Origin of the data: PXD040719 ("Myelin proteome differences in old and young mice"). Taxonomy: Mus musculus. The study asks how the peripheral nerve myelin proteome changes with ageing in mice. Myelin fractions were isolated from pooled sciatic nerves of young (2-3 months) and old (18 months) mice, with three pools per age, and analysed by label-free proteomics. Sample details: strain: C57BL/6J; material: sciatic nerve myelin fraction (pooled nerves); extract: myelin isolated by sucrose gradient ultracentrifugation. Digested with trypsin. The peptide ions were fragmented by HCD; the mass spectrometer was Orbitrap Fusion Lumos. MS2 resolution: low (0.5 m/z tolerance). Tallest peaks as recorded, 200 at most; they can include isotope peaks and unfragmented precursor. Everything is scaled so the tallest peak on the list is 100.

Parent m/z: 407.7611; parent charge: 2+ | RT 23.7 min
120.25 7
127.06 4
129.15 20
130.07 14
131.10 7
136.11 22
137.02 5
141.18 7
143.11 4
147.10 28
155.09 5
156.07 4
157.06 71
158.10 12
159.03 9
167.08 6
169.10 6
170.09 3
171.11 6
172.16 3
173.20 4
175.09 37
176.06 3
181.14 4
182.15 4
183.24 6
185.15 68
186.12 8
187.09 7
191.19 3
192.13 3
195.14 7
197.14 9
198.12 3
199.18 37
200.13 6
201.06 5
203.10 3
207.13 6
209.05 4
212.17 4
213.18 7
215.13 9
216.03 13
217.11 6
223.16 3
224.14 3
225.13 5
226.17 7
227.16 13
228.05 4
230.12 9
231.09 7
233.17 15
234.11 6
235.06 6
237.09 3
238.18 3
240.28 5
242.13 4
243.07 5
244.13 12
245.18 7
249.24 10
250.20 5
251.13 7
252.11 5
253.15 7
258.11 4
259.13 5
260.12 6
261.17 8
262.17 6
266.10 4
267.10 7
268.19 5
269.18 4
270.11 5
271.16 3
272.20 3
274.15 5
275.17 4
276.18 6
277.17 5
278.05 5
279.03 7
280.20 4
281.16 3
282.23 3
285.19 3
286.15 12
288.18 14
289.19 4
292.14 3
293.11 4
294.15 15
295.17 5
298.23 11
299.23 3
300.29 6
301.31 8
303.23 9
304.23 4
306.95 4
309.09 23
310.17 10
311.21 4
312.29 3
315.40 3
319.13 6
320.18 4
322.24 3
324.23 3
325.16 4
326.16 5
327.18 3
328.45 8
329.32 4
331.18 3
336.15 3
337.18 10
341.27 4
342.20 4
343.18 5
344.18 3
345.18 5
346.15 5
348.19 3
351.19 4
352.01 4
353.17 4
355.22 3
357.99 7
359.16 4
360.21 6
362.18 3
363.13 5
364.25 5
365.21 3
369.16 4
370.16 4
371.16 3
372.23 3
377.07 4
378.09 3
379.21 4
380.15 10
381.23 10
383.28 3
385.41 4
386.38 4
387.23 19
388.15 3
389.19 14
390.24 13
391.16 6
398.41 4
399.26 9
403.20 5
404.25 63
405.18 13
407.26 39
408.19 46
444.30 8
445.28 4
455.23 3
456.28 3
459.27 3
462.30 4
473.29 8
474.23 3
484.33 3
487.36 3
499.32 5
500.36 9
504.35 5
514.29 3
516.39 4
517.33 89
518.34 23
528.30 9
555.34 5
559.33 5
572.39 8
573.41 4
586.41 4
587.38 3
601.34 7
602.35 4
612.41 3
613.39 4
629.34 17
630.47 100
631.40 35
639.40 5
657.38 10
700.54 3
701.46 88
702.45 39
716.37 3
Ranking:
1) IAIITQR (confident)
Formula: C36H67N11O10 | Error: +0.5 ppm | Explained intensity: 36% | Bond coverage: 6 of 6 | Protein: Titin (Ttn, A2ASS6) | Position in protein: 10272-10278 | Neutral mass: 813.508 Da | Residues the ladder does not order: none
Peak identities: 630.47 y5, 517.33 y4, 701.46 y6, 157.06 a2 or y1-H2O, 185.15 b2, 404.25 y3, 702.45 y6 M+1, 175.09 y1, 631.40 y5 M+1, 518.34 y4 M+1, 387.23 y3-NH3, 405.18 y3 M+1, 286.15 y2-NH3, 298.23 b3, 303.23 y2, 388.15 y3-NH3 M+1